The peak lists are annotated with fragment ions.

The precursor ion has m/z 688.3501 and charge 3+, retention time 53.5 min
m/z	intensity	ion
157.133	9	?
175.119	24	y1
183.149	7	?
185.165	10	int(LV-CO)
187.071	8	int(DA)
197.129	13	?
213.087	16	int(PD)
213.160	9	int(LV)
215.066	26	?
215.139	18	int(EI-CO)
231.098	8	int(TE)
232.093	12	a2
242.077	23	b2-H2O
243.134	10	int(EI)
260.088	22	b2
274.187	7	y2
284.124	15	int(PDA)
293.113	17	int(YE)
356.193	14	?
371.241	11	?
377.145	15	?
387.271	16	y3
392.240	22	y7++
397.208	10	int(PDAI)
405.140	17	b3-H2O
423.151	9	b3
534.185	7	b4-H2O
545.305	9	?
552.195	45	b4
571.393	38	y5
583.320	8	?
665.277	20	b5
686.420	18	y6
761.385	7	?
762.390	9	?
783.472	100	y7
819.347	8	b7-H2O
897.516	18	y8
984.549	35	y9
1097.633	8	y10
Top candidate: [Carbamidomethyl]-DSYEIATEISNPDAILVR
Confidence: 70%
Also possible: none found
Measured neutral mass: 2062.028 Da

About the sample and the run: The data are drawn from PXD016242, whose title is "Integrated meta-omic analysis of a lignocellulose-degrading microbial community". Proteolysis: trypsin. Data were collected with HCD fragmentation on Q Exactive.